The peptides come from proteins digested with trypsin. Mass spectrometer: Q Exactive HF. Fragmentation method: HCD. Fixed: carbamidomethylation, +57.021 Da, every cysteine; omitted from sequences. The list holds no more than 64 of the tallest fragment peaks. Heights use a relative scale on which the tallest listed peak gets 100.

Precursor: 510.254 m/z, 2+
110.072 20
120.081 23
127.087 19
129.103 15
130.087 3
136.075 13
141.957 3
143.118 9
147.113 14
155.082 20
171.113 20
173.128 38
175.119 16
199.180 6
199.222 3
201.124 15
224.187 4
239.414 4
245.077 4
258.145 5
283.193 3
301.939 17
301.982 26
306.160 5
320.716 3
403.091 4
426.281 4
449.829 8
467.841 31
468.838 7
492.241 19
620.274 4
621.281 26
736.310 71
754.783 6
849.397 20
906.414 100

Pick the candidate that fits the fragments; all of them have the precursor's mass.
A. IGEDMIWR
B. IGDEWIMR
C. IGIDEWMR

C, which is IGIDEWMR. b and y ions matched: 4 for A, 5 for B and 8 for C.

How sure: 0.99
Matched peaks:
906.414 → y7
736.310 → y5
621.281 → y4
849.397 → y6
171.113 → b2
492.241 → y3
175.119 → y1
143.118 → a2
306.160 → y2
245.077 → internal DE